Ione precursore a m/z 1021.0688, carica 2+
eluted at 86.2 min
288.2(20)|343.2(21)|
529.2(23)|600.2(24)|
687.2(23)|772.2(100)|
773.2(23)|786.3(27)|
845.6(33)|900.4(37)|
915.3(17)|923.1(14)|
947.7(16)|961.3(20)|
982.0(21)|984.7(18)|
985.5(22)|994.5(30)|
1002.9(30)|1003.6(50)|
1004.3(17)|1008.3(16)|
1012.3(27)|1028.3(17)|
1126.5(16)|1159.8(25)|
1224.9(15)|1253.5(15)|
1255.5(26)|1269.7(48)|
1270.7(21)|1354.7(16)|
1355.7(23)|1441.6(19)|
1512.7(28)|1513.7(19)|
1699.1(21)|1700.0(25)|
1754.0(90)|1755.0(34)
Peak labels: y2+ = 288.2, y6+ = 687.2, y7+ = 786.3, y8+ = 915.3, y9+ = 1028.3, y11+ = 1269.7, y13+ = 1441.6, y14+ = 1512.7, y15+ = 1699.1, b1+ = 343.2, b2+ = 529.2, b3+ = 600.2, b5+ = 772.2, b6+ = 900.4, b8+ = 1126.5, b9+ = 1255.5, b10+ = 1354.7, b14+ = 1754.0, a7+ = 985.5, precursor-H2O++ = 1012.3, b5+ 13C = 773.2, y11+ 13C = 1270.7, y14+ 13C = 1513.7, y15+ 13C = 1700.0, b14+ 13C = 1755.0
Interpretation: (tmt)-LWAGDQILEVNGIDLR, probability 0.99
Modified residues: a TMT 6/10/11-plex tag on the N-terminus
Elemental formula: C89[13C]4H150N23[15N]O27
Precursor error: +1.2 ppm
From protein: Multiple PDZ domain protein (MPDZ, O75970)
Protein's organism: Homo sapiens
Observed mass: 2040.123 Da
Order not fixed by the main ion series: G4-D5, N11-D14, L15-R16

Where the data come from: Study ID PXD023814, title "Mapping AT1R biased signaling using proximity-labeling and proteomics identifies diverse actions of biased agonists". The material is from Homo sapiens. Sample conditions: material: cells (streptavidin-enriched proximity-labeled proteins); genotype: doxycycline-inducible AT1R-APEX overexpression; extract: biotin-streptavidin enrichment; method: TMT multiplexed labeling, Orbitrap. Protease for the digest: trypsin. MS/MS fragmentation: CID. Low-resolution MS/MS; allow 0.5 m/z on fragment masses.